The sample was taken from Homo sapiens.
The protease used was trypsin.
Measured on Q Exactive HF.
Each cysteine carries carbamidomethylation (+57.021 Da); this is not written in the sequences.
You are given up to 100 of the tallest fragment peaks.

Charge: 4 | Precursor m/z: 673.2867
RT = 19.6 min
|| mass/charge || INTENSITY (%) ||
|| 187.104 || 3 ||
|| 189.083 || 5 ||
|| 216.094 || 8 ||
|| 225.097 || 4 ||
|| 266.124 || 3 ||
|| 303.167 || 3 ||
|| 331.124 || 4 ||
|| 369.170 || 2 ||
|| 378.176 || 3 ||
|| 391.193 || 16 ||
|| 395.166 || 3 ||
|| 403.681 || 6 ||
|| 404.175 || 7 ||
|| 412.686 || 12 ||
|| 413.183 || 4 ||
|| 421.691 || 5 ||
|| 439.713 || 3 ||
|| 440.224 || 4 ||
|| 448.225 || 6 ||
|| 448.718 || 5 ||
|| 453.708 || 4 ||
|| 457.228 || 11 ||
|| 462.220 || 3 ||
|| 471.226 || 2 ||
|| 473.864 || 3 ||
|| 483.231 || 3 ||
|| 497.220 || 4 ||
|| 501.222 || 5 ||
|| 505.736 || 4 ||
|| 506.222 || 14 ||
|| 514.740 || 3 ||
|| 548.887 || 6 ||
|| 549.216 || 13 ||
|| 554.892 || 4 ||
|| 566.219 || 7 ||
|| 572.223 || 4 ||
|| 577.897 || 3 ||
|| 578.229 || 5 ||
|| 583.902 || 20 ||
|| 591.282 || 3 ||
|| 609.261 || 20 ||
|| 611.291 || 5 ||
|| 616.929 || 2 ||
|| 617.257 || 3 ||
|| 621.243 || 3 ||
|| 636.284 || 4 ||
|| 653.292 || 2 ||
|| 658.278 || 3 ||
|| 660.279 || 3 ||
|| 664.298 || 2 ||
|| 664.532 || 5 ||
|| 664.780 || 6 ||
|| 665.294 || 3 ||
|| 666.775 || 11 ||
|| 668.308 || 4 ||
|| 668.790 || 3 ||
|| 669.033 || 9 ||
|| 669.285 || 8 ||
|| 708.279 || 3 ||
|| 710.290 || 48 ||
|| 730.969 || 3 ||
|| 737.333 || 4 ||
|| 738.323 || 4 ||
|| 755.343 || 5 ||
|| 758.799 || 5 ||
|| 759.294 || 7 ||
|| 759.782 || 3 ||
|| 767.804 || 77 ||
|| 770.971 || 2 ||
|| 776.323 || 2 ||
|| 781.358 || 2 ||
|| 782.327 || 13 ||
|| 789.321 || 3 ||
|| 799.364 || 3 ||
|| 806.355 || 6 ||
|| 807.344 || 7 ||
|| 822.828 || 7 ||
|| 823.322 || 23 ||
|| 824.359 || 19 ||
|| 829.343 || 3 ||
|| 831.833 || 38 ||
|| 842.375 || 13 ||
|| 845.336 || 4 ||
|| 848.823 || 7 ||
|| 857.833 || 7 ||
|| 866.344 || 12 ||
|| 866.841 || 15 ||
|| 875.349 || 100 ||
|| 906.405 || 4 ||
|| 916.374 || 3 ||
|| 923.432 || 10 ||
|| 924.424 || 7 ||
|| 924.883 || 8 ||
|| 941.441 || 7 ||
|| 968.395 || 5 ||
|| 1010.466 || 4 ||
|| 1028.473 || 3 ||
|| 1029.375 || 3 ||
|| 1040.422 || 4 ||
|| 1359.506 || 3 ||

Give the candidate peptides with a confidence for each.
#1 TSR[Deamidated]HQGSSVSQDSDSERHSDDSER 99%

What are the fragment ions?
| m/z | ion |
|---|---|
| 225.097 | internal-HS |
| 266.124 | internal-HQ |
| 331.124 | internal-SQD |
| 369.170 | b7-H2O++ |
| 378.176 | b7++ |
| 391.193 | y3 |
| 412.686 | b8-H2O++ |
| 413.183 | b8-NH3++ |
| 421.691 | b8++ |
| 462.220 | b9-H2O++ |
| 471.226 | b9++ |
| 473.864 | y12+++ |
| 483.231 | b4 |
| 501.222 | y8++ |
| 505.736 | b10-H2O++ |
| 506.222 | y4 |
| 514.740 | b10++ |
| 554.892 | y14+++ |
| 583.902 | y15+++ |
| 609.261 | y10++ |
| 611.291 | b5 |
| 616.929 | y16+++ |
| 617.257 | y16+++ isotope |
| 621.243 | y5 |
| 636.284 | b12++ |
| 666.775 | y11++ |
| 668.308 | b6 |
| 668.790 | prec-H2O++++ |
| 669.033 | prec-NH3++++ |
| 669.285 | prec-NH3++++ isotope |
| 708.279 | y6 |
| 710.290 | y12++ |
| 737.333 | b7-H2O |
| 738.323 | b7-NH3 |
| 755.343 | b7 |
| 758.799 | y13-H2O++ |
| 759.294 | y13-NH3++ |
| 767.804 | y13++ |
| 782.327 | y21+++ |
| 822.828 | y14-H2O++ |
| 823.322 | y14-NH3++ |
| 824.359 | b8-H2O |
| 831.833 | y14++ |
| 842.375 | b8 |
| 845.336 | y7 |
| 866.344 | y15-H2O++ |
| 866.841 | y15-NH3++ |
| 875.349 | y15++ |
| 916.374 | y16-NH3++ |
| 923.432 | b9-H2O |
| 924.424 | b9-NH3 |
| 924.883 | y16++ |
| 941.441 | b9 |
| 968.395 | y17++ |
| 1010.466 | b10-H2O |
| 1028.473 | b10 |
| 1040.422 | y19++ |

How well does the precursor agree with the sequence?
The m/z should be 673.2872 in theory, so the error is -0.7 ppm.

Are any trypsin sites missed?
1 missed, following R17.

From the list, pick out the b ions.
b4, b5, b6, b7, b8, b9, b10 and b12.

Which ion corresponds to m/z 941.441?
That's b9 at m/z 941.441, in other words the first 9 residues (TSRHQGSSV), charge 1+.